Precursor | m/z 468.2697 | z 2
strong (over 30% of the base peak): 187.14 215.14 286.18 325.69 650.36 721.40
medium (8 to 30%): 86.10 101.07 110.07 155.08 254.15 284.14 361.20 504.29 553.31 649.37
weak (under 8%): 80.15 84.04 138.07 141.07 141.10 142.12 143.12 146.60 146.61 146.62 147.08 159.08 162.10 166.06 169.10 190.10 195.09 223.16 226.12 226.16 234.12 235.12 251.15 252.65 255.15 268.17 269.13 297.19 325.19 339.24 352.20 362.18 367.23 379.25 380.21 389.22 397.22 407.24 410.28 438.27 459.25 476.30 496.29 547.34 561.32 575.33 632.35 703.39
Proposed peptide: TLAPGVLHGA - 0.99
PTMs: none; Elemental formula: C42H70N12O12; Calculated monoisotopic mass: 934.5236 Da; Source protein: Integrator complex assembly factor WDR73 (WDR73, Q6P4I2); Protein positions: 144-153; Observed mass: 934.525 Da
Annotation: 86.10 is immonium L/I | 110.07 is immonium H | 141.10 is int AP-CO | 147.08 is y2 | 155.08 is int PG | 169.10 is int AP | 187.14 is a2 | 195.09 is int HG | 215.14 is b2 | 223.16 is int LH-CO | 226.12 is int APG | 251.15 is int LH | 254.15 is int PGV | 268.17 is b3-H2O | 284.14 is y3 | 286.18 is b3 | 325.19 is int APGV | 325.69 is y7^2 | 361.20 is y8^2 | 367.23 is int PGVL | 397.22 is y4 | 407.24 is int GVLH | 496.29 is y5 | 504.29 is int PGVLH | 553.31 is y6 | 561.32 is int PGVLHG | 650.36 is y7 | 721.40 is y8

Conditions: This sample is of Homo sapiens origin. Recorded for this sample: run type: fraction series; strain: SK-N-MC expressing HLA-A*02:01; material: cells; health: Ewing sarcoma; treatment: interferon gamma; dose: 100 IU/mL; time: 24 h; extract: HLA class I peptides (bb7.2 immunoprecipitation); fraction: 6. Which protease was used? None; the peptides were measured undigested. Measured on Orbitrap Fusion (HCD).